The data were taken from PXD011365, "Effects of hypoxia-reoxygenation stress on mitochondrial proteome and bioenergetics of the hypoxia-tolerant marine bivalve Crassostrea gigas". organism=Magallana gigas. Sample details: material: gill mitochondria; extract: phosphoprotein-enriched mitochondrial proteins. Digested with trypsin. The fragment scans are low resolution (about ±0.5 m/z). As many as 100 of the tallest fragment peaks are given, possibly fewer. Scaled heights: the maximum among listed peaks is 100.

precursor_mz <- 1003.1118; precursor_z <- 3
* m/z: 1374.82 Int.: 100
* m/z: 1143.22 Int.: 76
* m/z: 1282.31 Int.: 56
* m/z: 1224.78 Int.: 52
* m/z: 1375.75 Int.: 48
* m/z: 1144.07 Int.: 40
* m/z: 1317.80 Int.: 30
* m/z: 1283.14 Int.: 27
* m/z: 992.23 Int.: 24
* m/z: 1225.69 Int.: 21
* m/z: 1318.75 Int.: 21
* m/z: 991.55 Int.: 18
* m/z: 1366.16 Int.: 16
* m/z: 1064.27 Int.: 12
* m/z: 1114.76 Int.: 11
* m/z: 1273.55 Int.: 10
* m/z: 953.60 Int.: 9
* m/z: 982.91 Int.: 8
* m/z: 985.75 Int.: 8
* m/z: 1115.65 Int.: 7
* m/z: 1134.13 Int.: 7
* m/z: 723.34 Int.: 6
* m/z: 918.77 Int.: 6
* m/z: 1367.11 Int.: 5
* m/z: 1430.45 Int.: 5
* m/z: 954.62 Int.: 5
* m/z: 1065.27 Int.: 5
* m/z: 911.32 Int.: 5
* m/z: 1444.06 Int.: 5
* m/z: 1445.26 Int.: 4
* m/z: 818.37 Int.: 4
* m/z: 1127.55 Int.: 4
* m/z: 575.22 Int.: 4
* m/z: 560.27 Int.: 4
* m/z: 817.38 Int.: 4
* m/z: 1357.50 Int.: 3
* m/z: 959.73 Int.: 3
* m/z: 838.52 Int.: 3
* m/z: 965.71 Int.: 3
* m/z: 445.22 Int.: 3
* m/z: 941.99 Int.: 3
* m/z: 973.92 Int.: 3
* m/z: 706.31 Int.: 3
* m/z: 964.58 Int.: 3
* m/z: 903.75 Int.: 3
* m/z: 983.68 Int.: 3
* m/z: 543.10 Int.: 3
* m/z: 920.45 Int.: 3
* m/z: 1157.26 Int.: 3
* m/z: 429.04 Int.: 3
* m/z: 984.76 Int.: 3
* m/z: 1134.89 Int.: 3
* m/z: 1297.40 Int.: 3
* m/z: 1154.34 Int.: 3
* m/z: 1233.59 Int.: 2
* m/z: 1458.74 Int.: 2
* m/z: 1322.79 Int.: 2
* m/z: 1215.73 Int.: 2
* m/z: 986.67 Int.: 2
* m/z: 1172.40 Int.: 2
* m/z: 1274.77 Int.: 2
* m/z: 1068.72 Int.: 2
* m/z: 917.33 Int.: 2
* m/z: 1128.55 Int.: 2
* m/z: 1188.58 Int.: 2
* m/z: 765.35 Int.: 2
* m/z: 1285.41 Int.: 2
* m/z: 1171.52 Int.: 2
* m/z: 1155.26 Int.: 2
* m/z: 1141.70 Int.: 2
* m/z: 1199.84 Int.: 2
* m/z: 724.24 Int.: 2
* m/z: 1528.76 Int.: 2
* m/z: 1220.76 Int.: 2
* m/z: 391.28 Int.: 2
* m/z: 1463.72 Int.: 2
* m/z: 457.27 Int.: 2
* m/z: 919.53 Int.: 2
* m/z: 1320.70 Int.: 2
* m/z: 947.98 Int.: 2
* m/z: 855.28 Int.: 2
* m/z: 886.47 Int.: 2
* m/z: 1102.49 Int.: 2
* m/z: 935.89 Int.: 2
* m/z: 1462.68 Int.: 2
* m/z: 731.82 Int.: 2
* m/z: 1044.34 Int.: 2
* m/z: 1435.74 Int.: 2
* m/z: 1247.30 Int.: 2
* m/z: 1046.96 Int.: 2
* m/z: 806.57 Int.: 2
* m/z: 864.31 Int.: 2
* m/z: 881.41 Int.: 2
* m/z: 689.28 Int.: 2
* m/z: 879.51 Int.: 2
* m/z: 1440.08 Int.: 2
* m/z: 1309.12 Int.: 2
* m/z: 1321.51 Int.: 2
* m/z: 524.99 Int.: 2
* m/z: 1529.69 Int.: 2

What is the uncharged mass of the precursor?
3006.314 Da, calculated as (m/z − 1.00728) × 3.

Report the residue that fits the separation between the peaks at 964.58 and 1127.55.
The separation is 162.97, consistent with tyrosine (Y) at residue mass 163.06.

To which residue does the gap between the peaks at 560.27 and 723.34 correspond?
The peaks are 163.07 apart, matching tyrosine (Y) with residue mass 163.06.

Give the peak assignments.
[(1374.82, "y24++"), (1143.22, "y20++"), (1282.31, "y22++"), (1224.78, "y21++"), (1317.80, "y23++"), (1064.27, "y18++"), (1114.76, "y19++"), (1273.55, "y22-NH3++ or y22-H2O++"), (953.60, "y25-H2O+++"), (982.91, "y17++"), (723.34, "b6"), (1127.55, "y10"), (560.27, "b5"), (1357.50, "b24++"), (838.52, "y15++"), (445.22, "b4"), (706.31, "b6-NH3"), (964.58, "y9"), (1172.40, "b10"), (1128.55, "y10 M+1"), (724.24, "b6 M+1")]

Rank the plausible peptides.
MQNADYGTYQC(+57.02)FATNDYGTSLSKPFK
Conf.: confident